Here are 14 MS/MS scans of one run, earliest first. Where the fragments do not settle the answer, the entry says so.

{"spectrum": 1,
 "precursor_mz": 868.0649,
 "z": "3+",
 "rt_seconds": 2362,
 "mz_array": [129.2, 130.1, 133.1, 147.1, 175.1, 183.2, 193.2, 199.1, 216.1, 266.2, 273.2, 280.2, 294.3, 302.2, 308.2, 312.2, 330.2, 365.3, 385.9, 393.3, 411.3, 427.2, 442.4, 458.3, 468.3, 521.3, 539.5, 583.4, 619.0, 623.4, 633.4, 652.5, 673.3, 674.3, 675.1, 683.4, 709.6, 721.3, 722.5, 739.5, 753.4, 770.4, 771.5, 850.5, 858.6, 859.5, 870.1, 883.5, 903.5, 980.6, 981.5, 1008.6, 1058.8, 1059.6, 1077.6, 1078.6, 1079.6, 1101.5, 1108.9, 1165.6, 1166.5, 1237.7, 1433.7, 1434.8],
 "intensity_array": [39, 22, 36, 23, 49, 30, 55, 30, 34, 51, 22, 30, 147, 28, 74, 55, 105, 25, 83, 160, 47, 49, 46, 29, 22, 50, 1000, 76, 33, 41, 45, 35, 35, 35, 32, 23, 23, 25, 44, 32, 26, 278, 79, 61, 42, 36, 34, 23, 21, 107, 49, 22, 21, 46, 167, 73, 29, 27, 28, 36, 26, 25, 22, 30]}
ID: (+57.02)-YSC(+57.02)PRPM(+15.99)AEVTC(+57.02)PPLPGGTPADR
Probability: 65%
Fragment matches: 175.1 is y1+ | 458.3 is y4+ | 673.3 is y7+ | 770.4 is y8+ | 385.9 is y8++ | 883.5 is y9+ | 442.4 is y9++ | 980.6 is y10+ | 1077.6 is y11+ | 539.5 is y11++ | 1237.7 is y12+ | 308.2 is b2+ | 468.3 is b3+ | 721.3 is b5+ | 1165.6 is b9+ | 583.4 is b9++ | 683.4 is b11++ | 273.2 is y2-NH3+ | 753.4 is y8-NH3+ | 193.2 is a1+ | 771.5 is y8+ isotope | 981.5 is y10+ isotope | 1078.6 is y11+ isotope | 1166.5 is b9+ isotope

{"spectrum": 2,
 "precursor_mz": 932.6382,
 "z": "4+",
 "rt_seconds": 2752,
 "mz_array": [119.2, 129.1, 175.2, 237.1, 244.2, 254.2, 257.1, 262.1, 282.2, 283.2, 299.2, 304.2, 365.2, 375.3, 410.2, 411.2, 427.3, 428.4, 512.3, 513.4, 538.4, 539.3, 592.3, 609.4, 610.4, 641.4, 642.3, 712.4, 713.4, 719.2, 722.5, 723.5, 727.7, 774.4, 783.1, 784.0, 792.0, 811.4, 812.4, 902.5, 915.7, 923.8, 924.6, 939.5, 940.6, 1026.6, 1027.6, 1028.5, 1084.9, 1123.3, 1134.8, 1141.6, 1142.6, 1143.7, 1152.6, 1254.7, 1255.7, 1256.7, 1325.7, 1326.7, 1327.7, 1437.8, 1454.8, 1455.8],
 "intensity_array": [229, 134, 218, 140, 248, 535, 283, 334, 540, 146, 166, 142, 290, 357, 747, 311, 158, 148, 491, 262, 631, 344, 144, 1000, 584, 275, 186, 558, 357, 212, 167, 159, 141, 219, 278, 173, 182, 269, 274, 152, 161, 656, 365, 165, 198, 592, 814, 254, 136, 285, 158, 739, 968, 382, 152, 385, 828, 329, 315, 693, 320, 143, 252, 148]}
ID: TC(+57.02)VDTC(+57.02)GEGC(+57.02)KDHFGEFM(+15.99)C(+57.02)STSEIKQELC(+57.02)PK with an M+1 precursor
Probability: 65%
Fragment matches: 244.2 is y2+ | 774.4 is y6+ | 902.5 is y7+ | 262.1 is b2+ | 129.1 is y1-H2O+ | 719.2 is b6-H2O+

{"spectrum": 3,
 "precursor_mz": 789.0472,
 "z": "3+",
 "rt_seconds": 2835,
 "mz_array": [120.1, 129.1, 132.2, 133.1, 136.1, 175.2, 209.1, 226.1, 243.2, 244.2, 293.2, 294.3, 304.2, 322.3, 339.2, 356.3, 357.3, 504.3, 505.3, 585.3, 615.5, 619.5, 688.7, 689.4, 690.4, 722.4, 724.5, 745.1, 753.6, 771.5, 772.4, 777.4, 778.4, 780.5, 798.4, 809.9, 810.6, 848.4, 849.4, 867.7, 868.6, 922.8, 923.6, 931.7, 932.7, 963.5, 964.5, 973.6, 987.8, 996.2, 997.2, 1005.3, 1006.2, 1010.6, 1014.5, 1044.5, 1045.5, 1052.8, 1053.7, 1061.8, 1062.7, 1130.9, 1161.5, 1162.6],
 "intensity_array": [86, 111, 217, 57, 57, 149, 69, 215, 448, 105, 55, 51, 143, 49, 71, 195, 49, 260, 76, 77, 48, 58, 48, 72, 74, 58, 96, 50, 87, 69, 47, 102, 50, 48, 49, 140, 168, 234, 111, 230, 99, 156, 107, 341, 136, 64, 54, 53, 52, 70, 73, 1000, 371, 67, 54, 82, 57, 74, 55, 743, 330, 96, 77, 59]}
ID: GANPADSGIYTC(+57.02)IAENDAGIAKR with an M+1 precursor
Probability: 85%
PTMs: carbamidomethylation on C12
Molecular formula: C98H158N30O36S
Intensity explained: 32%
Order not fixed by the main ion series: G1-A2, P4-G8, I9-I13, E15-D17, A18-I20, A21-K22
Fragment matches: 175.2 is y1+ | 615.5 is y6+ | 973.6 is y9+ | 1044.5 is y10+ | 848.4 is y15++ | 1061.8 is y20++ | 129.1 is b2+ | 243.2 is b3+ | 996.2 is b20++ | 356.3 is y3-H2O+ | 867.7 is y16-H2O++ | 226.1 is b3-NH3+ | 322.3 is b4-H2O+ | 136.1 is Imm-Y | 1045.5 is y10+ isotope

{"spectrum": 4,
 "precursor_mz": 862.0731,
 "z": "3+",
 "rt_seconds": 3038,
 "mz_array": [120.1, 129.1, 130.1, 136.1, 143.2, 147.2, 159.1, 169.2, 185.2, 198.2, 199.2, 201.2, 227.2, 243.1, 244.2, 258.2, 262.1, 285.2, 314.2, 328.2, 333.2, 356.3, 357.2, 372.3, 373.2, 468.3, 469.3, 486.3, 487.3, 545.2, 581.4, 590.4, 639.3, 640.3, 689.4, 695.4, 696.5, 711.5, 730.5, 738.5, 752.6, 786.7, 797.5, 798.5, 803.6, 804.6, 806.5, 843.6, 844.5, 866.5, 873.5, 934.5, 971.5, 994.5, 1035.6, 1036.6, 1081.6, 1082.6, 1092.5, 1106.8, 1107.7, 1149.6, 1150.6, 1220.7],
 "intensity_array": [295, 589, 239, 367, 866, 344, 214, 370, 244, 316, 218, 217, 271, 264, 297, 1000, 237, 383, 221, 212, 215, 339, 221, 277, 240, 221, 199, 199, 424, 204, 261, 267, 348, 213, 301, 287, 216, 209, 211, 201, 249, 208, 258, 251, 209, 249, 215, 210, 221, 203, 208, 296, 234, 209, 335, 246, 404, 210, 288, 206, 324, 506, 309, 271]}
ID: (+57.02)-LNSPELQGADYEEFSSQEDKLK
Probability: 70%
Fragment matches: 147.2 is y1+ | 934.5 is y8+ | 1081.6 is y9+ | 873.5 is y15++ | 738.5 is y19+++ | 285.2 is b2+ | 372.3 is b3+ | 711.5 is b6+ | 356.3 is b6++ | 752.6 is b13++ | 129.1 is y1-H2O+ | 581.4 is b5-NH3+ | 143.2 is a1+ | 120.1 is Imm-F | 136.1 is Imm-Y

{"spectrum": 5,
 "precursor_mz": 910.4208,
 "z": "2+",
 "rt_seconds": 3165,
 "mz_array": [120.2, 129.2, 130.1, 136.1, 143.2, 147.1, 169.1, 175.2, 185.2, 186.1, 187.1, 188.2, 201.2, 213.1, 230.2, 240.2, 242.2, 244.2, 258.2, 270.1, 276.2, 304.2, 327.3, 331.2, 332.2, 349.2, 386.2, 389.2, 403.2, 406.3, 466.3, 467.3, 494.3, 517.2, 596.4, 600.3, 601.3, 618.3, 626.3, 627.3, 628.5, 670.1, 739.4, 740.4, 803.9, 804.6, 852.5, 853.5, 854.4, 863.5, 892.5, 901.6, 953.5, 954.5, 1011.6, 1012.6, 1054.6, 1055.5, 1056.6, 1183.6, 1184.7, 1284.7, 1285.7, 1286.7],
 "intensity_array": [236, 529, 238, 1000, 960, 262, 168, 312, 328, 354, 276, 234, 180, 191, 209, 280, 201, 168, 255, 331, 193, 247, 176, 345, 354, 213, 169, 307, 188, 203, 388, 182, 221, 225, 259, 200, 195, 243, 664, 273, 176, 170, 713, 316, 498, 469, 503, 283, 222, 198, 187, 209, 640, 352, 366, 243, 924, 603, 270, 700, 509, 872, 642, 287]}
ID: EGYGQTETTLLC(+57.02)GSFR with an M+1 precursor
Probability: 99%
PTMs: carbamidomethylation on C12
Molecular formula: C77H119N21O28S
Intensity explained: 53%
Order not fixed by the main ion series: E1-G2, Y3-Q5, G13-F15
Fragment matches: 175.2 is y1+ | 466.3 is y4+ | 626.3 is y5+ | 739.4 is y6+ | 852.5 is y7+ | 953.5 is y8+ | 1054.6 is y9+ | 1183.6 is y10+ | 1284.7 is y11+ | 187.1 is b2+ | 304.2 is y2-H2O+ | 169.1 is b2-H2O+ | 332.2 is b3-H2O+ | 389.2 is b4-H2O+ | 517.2 is b5-H2O+ | 618.3 is b6-H2O+ | 120.2 is Imm-F | 136.1 is Imm-Y | 627.3 is y5+ isotope | 740.4 is y6+ isotope | 853.5 is y7+ isotope | 954.5 is y8+ isotope | 1055.5 is y9+ isotope | 1184.7 is y10+ isotope | 1285.7 is y11+ isotope

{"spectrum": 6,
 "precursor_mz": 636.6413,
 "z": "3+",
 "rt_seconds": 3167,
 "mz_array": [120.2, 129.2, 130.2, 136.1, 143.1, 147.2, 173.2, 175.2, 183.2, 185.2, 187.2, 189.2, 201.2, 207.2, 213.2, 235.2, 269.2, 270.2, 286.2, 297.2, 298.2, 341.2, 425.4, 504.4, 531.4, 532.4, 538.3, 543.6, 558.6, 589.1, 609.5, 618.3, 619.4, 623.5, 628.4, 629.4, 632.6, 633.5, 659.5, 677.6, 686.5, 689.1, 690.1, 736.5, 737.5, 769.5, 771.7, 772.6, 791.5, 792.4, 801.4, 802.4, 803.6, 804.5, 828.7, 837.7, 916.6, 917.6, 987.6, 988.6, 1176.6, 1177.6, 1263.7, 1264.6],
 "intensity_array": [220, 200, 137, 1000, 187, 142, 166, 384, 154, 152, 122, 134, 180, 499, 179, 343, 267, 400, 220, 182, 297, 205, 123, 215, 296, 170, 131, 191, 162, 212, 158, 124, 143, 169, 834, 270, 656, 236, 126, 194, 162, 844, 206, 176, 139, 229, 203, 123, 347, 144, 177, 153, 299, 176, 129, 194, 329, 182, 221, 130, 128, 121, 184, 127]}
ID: STISM(+15.99)YDEDLSGKLGFK with an M+1 precursor
Probability: 60%
Fragment matches: 147.2 is y1+ | 736.5 is y7+ | 425.4 is y8++ | 686.5 is y12++ | 803.6 is y14++ | 189.2 is b2+ | 129.2 is y1-H2O+ | 120.2 is Imm-F | 136.1 is Imm-Y

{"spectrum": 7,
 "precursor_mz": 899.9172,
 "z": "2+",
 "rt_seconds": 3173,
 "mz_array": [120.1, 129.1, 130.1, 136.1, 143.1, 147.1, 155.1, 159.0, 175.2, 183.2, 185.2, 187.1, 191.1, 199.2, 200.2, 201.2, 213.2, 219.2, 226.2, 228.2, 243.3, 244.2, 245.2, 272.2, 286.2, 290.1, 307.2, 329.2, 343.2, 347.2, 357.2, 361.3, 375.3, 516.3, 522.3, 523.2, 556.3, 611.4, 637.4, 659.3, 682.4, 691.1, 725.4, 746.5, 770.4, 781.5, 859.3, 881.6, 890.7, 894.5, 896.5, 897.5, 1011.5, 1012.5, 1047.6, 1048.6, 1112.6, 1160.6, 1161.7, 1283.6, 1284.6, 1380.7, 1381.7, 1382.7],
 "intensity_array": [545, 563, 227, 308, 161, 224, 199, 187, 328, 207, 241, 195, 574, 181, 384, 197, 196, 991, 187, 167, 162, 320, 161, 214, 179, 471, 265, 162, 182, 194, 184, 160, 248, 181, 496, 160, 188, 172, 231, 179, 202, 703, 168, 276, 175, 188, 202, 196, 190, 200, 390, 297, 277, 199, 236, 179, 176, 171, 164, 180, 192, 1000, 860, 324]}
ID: AFAQPGNTDQMDFSLR with an M+1 precursor
Probability: 99%
PTMs: none
Molecular formula: C77H116N22O26S
Intensity explained: 47%
Order not fixed by the main ion series: A1-F2, G6-N7, Q10-M11, S14-L15
Fragment matches: 175.2 is y1+ | 375.3 is y3+ | 522.3 is y4+ | 637.4 is y5+ | 896.5 is y7+ | 1011.5 is y8+ | 1112.6 is y9+ | 1283.6 is y11+ | 1380.7 is y12+ | 691.1 is y12++ | 219.2 is b2+ | 290.1 is b3+ | 357.2 is y3-H2O+ | 272.2 is b3-H2O+ | 770.4 is b8-NH3+ | 191.1 is a2+ | 890.7 is p-H2O++ | 120.1 is Imm-F | 523.2 is y4+ isotope | 1381.7 is y12+ isotope

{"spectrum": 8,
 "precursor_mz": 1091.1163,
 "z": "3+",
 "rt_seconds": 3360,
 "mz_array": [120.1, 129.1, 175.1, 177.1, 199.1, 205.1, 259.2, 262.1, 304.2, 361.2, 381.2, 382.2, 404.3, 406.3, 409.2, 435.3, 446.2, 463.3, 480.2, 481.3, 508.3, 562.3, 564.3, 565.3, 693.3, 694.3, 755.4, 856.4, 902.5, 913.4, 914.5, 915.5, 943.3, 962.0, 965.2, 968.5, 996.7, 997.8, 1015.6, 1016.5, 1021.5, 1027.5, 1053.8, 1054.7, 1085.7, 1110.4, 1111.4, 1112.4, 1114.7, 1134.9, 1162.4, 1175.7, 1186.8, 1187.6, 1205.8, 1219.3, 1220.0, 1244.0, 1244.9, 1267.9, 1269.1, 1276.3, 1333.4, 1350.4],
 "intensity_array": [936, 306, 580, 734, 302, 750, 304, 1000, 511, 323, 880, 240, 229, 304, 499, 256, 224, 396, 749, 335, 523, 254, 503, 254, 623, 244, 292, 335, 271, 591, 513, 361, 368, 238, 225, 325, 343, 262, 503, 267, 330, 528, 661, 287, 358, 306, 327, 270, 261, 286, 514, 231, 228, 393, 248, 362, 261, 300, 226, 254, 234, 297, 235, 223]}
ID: GFGFVVLNSQDDVKDAC(+57.02)DEM(+15.99)NGYEC(+57.02)NDR with an M+1 precursor
Probability: 65%
Not ruled out: GFGFVVLNSQ(+0.98)DDVKDAC(+57.02)DEM(+15.99)NGYEC(+57.02)NDR, 10%; GFGFVVLN(+0.98)SQDDVKDAC(+57.02)DEM(+15.99)NGYEC(+57.02)NDR, 5%
Fragment matches (best match): 175.1 is y1+ | 404.3 is y3+ | 564.3 is y4+ | 693.3 is y5+ | 856.4 is y6+ | 913.4 is y7+ | 1027.5 is y8+ | 996.7 is y16++ | 1053.8 is y17++ | 1111.4 is y18++ | 1175.7 is y19++ | 1219.3 is y20++ | 1276.3 is y21++ | 205.1 is b2+ | 262.1 is b3+ | 409.2 is b4+ | 508.3 is b5+ | 177.1 is a2+ | 120.1 is Imm-F | 694.3 is y5+ isotope

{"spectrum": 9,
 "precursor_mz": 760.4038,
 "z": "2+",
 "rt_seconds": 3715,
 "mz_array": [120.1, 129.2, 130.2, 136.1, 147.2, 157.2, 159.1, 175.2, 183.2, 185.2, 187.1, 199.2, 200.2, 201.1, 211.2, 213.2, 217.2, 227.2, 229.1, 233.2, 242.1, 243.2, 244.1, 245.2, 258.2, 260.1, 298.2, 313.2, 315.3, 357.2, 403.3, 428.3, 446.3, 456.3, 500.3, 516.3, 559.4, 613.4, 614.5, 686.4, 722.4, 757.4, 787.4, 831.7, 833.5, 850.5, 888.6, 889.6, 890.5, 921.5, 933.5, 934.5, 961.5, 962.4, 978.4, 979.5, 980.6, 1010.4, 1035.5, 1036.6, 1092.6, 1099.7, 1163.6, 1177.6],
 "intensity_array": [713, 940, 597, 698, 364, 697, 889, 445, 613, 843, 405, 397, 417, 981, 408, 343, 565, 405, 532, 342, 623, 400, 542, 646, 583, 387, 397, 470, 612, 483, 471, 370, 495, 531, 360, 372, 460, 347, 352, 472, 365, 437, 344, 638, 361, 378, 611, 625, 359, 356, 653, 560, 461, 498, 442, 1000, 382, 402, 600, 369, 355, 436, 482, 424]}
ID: LAGADIEQYLLE(+57.02)K
Probability: 70%
Fragment matches: 147.2 is y1+ | 446.3 is y3+ | 559.4 is y4+ | 722.4 is y5+ | 850.5 is y6+ | 979.5 is y7+ | 1092.6 is y8+ | 185.2 is b2+ | 242.1 is b3+ | 313.2 is b4+ | 428.3 is b5+ | 961.5 is b9+ | 129.2 is y1-H2O+ | 157.2 is a2+ | 136.1 is Imm-Y | 980.6 is y7+ isotope

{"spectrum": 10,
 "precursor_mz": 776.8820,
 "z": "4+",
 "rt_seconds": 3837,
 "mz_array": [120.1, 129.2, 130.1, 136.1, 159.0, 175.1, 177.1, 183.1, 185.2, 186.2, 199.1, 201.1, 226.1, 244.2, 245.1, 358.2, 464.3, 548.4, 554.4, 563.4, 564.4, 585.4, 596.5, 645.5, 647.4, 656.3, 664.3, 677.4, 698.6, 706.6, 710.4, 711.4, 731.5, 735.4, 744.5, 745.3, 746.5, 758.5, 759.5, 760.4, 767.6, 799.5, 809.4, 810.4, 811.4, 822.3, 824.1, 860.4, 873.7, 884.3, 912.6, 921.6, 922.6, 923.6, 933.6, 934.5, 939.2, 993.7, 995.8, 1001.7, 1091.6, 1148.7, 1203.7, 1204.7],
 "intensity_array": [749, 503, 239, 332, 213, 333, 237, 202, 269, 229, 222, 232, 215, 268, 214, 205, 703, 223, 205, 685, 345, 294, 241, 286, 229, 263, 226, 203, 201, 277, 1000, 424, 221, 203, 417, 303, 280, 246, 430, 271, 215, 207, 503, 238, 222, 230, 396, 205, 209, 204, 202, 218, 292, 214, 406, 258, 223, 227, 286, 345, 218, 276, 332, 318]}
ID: GFTPM(+15.99)LKDC(+57.02)YEDLEGKPLAIVFVSSDR with an M+1 precursor
Probability: 90%
PTMs: oxidation on M5 and carbamidomethylation on C9
Molecular formula: C138H215N33O44S2
Intensity explained: 42%
Order not fixed by the main ion series: G1-T3, P4-E11, D12-L13, E14-K16, P17-L18
Fragment matches: 175.1 is y1+ | 464.3 is y4+ | 563.4 is y5+ | 710.4 is y6+ | 809.4 is y7+ | 922.6 is y8+ | 993.7 is y9+ | 1203.7 is y11+ | 759.5 is y14++ | 873.7 is y16++ | 933.6 is y24+++ | 1091.6 is b19++ | 939.2 is b25+++ | 177.1 is a2+ | 120.1 is Imm-F | 136.1 is Imm-Y | 711.4 is y6+ isotope | 810.4 is y7+ isotope | 923.6 is y8+ isotope | 1204.7 is y11+ isotope

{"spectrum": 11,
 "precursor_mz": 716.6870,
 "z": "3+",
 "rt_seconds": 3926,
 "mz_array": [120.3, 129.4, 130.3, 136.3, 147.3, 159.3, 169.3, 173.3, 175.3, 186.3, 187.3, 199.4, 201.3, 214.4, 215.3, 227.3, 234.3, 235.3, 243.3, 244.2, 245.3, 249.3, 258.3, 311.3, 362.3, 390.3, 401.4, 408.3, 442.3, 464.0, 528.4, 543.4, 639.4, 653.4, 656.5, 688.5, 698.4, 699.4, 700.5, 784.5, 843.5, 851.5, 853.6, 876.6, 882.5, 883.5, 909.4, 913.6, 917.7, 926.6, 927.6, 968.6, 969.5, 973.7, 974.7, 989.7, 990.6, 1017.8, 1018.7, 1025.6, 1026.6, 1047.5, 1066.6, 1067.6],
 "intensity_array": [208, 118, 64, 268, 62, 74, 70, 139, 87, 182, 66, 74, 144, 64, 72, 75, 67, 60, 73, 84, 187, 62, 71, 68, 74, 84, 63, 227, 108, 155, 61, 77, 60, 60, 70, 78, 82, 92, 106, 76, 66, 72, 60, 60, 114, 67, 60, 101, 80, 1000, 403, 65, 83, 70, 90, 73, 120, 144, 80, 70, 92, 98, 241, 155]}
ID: ISLETVDHWPSPQEFFSK with an M+1 precursor
Probability: 99%
PTMs: none
Molecular formula: C100H143N23O30
Intensity explained: 23%
Order not fixed by the main ion series: E4-D7, H8-W9, P12-E14
Fragment matches: 147.3 is y1+ | 234.3 is y2+ | 528.4 is y4+ | 882.5 is y7+ | 969.5 is y8+ | 1066.6 is y9+ | 464.0 is y11+++ | 917.7 is y15++ | 1017.8 is y17++ | 201.3 is b2+ | 639.4 is y5-H2O+ | 120.3 is Imm-F | 159.3 is Imm-W | 883.5 is y7+ isotope | 1067.6 is y9+ isotope

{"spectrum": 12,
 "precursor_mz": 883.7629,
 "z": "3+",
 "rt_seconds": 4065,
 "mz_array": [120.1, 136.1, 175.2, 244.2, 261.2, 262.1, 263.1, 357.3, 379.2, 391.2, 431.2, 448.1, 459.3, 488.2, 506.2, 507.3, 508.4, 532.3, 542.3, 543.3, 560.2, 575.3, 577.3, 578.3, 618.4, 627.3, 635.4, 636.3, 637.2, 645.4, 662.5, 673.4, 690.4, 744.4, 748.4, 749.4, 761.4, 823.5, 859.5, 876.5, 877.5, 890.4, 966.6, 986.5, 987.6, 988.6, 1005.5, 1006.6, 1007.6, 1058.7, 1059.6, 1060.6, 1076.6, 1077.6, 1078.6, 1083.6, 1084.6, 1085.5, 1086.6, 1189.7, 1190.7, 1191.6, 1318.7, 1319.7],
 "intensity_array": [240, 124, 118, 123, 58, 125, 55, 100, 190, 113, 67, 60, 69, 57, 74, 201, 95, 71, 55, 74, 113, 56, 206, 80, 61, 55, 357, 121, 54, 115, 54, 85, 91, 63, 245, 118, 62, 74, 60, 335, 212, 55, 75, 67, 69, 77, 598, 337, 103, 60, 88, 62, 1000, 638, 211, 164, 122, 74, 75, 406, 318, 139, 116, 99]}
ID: SGSLDDSAQAGNIVSYPYFTVDITK with an M+1 precursor
Probability: 60%
Fragment matches: 823.5 is y7+ | 986.5 is y8+ | 1083.6 is y9+ | 542.3 is y9++ | 662.5 is b7+ | 459.3 is y4-NH3+ | 543.3 is b12-H2O++ | 120.1 is Imm-F | 136.1 is Imm-Y | 1084.6 is y9+ isotope

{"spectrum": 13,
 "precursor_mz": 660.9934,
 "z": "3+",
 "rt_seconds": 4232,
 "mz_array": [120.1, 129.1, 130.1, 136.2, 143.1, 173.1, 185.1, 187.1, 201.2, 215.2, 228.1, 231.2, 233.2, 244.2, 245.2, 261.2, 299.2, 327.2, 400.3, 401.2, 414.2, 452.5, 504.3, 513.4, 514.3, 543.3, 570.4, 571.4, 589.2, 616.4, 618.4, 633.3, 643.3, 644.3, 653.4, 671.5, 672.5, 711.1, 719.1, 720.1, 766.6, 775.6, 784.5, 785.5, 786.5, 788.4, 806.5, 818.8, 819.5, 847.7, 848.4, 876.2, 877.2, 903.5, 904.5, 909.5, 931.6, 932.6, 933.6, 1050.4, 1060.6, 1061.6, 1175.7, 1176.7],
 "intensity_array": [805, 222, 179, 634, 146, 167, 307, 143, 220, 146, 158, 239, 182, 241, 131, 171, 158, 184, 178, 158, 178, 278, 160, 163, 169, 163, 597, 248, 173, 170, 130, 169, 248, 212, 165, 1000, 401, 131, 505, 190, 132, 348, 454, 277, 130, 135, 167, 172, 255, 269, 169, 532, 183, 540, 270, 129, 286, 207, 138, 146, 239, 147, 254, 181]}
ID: DN(+0.98)GGSLNFDEFLTGLRPK
Probability: 98%
PTMs: deamidation on N2
Molecular formula: C87H133N23O30
Intensity explained: 54%
Order not fixed by the main ion series: D1-N2, G4-S5, N7-F8, P17-K18
Fragment matches: 244.2 is y2+ | 400.3 is y3+ | 513.4 is y4+ | 570.4 is y5+ | 671.5 is y6+ | 784.5 is y7+ | 931.6 is y8+ | 1060.6 is y9+ | 1175.7 is y10+ | 719.1 is y12++ | 775.6 is y13++ | 847.7 is y15++ | 876.2 is y16++ | 231.2 is b2+ | 806.5 is b8+ | 1050.4 is b10+ | 129.1 is y1-H2O+ | 414.2 is b5-H2O+ | 788.4 is b8-H2O+ | 766.6 is y13-H2O++ or y7-H2O+ | 120.1 is Imm-F | 571.4 is y5+ isotope | 672.5 is y6+ isotope | 785.5 is y7+ isotope | 932.6 is y8+ isotope | 1061.6 is y9+ isotope | 1176.7 is y10+ isotope

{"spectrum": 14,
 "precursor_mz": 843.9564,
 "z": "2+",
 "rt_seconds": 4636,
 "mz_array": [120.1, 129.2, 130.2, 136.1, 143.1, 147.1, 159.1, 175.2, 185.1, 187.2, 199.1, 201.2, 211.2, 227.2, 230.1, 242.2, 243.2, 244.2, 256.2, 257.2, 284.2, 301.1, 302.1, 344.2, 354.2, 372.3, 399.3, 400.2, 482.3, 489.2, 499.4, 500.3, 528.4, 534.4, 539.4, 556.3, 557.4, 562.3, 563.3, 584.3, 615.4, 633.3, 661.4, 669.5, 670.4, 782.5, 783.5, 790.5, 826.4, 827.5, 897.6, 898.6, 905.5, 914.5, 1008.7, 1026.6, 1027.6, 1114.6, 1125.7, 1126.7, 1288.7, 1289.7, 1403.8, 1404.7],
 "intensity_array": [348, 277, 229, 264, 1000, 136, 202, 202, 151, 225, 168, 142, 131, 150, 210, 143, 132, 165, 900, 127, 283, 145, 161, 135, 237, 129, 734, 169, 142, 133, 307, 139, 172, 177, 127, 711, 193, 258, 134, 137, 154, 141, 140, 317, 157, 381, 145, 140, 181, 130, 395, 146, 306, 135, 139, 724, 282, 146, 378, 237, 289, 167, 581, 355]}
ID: (+57.02)-LLDYVEDLIGPNIR
Probability: 65%
Fragment matches: 175.2 is y1+ | 499.4 is y4+ | 556.3 is y5+ | 669.5 is y6+ | 782.5 is y7+ | 897.6 is y8+ | 1026.6 is y9+ | 1125.7 is y10+ | 1288.7 is y11+ | 1403.8 is y12+ | 284.2 is b2+ | 399.3 is b3+ | 562.3 is b4+ | 661.4 is b5+ | 790.5 is b6+ | 905.5 is b7+ | 482.3 is y4-NH3+ | 539.4 is y5-NH3+ | 143.1 is a1+ | 256.2 is a2+ | 534.4 is a4+ | 633.3 is a5+ | 136.1 is Imm-Y | 400.2 is b3+ isotope | 500.3 is y4+ isotope | 557.4 is y5+ isotope | 670.4 is y6+ isotope | 783.5 is y7+ isotope | 898.6 is y8+ isotope | 1027.6 is y9+ isotope | 1126.7 is y10+ isotope | 1289.7 is y11+ isotope | 1404.7 is y12+ isotope

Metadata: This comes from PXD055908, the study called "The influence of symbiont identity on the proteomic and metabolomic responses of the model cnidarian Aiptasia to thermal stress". The sample comes from Exaiptasia diaphana. Host fraction separated from symbionts by centrifugation, freeze-dried; proteins from metabolite-extraction pellet by filter-aided prep (SDC, reduction, alkylation, trypsin), C18 desalting; nanoLC C18 gradient, Orbitrap Fusion Lumos DDA top-20 HCD, ion-trap MS2. Sample details: material: host tissue fraction (symbionts removed). Digestion of the proteins employed trypsin. Mass spectrometer: Orbitrap Fusion Lumos. Fragmentation method: HCD. MS2 resolution: low (0.5 m/z tolerance).